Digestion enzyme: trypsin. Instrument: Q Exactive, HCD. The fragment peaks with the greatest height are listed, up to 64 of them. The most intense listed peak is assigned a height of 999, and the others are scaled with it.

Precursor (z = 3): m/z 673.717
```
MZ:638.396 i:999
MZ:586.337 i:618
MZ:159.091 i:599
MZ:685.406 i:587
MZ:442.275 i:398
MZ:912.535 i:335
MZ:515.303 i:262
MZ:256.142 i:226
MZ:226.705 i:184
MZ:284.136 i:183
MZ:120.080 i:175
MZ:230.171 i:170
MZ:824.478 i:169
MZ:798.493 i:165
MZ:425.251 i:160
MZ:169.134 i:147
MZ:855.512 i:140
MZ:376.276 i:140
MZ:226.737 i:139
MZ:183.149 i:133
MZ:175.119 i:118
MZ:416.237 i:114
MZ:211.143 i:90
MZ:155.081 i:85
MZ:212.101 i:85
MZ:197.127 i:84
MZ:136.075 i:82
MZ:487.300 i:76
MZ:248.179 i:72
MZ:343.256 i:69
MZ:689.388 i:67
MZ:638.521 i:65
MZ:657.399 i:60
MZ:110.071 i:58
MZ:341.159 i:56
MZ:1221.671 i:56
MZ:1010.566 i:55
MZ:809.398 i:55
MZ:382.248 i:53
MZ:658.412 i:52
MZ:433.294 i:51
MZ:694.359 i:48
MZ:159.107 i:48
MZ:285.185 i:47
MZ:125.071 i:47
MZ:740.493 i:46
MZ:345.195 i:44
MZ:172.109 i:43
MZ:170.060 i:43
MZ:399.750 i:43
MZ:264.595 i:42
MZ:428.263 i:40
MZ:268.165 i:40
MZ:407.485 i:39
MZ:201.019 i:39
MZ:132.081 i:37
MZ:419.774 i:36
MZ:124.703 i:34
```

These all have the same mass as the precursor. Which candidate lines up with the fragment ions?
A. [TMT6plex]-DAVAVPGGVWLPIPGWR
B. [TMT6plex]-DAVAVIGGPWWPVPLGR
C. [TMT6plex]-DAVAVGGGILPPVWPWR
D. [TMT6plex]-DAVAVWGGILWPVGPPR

B - [TMT6plex]-DAVAVIGGPWWPVPLGR.

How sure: very high, 99%
Fragment assignments: internal GP (155.081); W immonium (159.091); internal PV-CO (169.134); y1 (175.119); internal PL-CO (183.149); internal PV (197.127); internal PL (211.143); internal GGP (212.101); tag ion (230.171); internal PW-CO (256.142); internal PLG (268.165); internal PW (284.136); internal GPW (341.159); b1 (345.195); b2 (416.237); y4-NH3 (425.251); y4 (442.275); a3 (487.300); b3 (515.303); b4 (586.337); y6 (638.396); b5 (685.406); b6 (798.493); y7 (824.478); b7 (855.512); b8 (912.535); y8 (1010.566); y11 (1221.671)